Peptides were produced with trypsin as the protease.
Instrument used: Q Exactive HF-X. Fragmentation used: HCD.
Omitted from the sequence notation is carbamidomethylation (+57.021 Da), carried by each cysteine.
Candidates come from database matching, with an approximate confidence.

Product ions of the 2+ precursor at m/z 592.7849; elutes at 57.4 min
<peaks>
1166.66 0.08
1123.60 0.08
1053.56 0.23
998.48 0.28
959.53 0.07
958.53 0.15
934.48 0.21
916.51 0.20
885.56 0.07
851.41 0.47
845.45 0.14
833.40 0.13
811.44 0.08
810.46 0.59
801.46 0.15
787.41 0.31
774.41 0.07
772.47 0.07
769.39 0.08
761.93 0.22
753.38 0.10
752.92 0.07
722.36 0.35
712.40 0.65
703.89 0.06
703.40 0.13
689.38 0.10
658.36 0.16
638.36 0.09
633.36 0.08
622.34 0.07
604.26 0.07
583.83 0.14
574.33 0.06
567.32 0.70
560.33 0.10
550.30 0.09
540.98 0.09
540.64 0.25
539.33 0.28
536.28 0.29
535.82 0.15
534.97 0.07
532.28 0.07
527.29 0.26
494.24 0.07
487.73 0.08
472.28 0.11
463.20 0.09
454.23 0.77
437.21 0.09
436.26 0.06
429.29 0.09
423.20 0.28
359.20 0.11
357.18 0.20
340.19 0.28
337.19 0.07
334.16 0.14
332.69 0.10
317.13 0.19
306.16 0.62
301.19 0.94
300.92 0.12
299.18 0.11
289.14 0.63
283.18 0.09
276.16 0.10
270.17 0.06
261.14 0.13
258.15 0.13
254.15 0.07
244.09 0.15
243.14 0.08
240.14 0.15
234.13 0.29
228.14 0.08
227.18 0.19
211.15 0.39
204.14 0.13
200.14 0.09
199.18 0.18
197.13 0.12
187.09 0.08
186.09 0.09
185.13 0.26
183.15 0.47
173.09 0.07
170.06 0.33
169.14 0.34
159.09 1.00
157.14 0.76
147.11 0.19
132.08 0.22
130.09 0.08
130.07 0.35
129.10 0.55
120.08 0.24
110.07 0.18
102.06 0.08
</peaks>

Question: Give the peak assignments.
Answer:
159.09,imm. W
306.16,a2
129.10,y1-H2O
851.41,y6
722.36,y5
787.41,y6-CH4SO
536.28,y4
998.48,y7
423.20,y3
120.08,imm. F
934.48,y7-CH4SO
147.11,y1
658.36,y5-CH4SO
334.16,b2
258.15,y2-H2O
833.40,y6-H2O
359.20,y3-CH4SO
472.28,y4-CH4SO
276.16,y2
463.20,b3
130.09,y1-NH3
102.06,imm. E

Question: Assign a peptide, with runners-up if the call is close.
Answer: WFEWLM(+15.99)EK (confidence 99%)

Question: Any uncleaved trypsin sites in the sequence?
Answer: The peptide contains none.

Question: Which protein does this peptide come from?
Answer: NADH:ubiquinone reductase (non-electrogenic) (RAK27_12665, A0AAW9KBH1, Carnobacterium maltaromaticum), residues 510 to 517.